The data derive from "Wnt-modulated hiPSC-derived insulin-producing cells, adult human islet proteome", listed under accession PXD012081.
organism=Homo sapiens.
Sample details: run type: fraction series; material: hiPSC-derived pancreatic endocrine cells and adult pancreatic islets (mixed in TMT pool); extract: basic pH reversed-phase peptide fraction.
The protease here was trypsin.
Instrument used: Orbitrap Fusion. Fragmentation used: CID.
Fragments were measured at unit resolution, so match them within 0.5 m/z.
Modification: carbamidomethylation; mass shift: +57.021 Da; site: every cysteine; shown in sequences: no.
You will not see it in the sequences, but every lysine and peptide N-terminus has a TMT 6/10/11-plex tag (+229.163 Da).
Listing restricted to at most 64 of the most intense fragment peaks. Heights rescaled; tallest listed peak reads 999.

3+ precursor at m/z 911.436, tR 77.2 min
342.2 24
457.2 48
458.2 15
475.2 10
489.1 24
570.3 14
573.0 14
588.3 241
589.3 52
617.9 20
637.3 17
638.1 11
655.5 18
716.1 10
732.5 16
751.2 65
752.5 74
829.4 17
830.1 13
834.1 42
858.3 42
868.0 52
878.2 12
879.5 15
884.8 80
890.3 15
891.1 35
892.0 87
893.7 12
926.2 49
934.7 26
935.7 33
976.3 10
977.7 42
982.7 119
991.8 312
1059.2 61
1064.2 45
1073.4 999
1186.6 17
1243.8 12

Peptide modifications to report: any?
No, nothing to report.

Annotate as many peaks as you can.
588.3 y5; 751.2 y6; 457.2 b2; 752.5 b11^2; 834.1 b12^2; 991.8 b15^2; 982.7 b15-H2O^2; 1073.4 b7 or b16^2; 458.2 b2 isotope; 589.3 y5 isotope

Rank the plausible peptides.
QVRPEHPAETEYDSLYPEDDL, probability 0.99

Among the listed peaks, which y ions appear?
y5 and y6.

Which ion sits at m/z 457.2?
m/z 457.2 is identified as b2, representing the first 2 residues (QV), charge 1+.

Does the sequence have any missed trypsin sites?
No.

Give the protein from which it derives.
Fibrinogen gamma chain (FGG, P02679), residues 433 to 453.